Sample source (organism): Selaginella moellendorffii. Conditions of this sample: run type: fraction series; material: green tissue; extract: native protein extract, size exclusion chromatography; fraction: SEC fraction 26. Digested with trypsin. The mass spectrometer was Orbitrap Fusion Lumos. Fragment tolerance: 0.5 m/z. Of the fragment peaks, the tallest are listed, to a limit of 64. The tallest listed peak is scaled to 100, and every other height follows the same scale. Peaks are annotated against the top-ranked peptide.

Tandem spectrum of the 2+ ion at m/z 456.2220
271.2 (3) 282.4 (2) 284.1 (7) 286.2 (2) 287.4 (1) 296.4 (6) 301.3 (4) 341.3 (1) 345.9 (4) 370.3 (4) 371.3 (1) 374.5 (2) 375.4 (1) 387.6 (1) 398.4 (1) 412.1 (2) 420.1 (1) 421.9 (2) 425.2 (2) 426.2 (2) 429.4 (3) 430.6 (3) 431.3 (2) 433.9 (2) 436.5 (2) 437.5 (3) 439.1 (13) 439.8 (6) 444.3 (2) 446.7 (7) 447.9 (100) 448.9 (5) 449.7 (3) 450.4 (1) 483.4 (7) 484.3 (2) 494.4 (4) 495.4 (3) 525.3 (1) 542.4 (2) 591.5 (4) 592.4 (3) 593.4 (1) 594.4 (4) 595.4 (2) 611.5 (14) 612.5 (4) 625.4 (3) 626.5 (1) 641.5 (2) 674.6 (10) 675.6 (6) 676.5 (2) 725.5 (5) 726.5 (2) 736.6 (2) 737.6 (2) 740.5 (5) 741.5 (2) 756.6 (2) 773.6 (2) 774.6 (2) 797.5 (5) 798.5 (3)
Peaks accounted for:
271.2  y2 +DH
370.3  y3 +V
483.4  y4 +L
611.5  y5 +Q
725.5  y6 +N
301.3  b2 +WN
429.4  b3 +Q
594.4  y5-NH3
284.1  b2-NH3
371.3  y3 iso1
484.3  y4 iso1
595.4  y5-NH3 iso1
612.5  y5 iso1
726.5  y6 iso1
Plausible peptides:
1. WNQLVDH - confident
Formula: C41H58N12O12
Calculated monoisotopic mass: 910.4297 Da
Explained intensity: 19%
Backbone bonds with an ion: 5 of 6
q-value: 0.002
Precursor neutral mass: 910.429 Da
Stretches of unproven order: D6-H7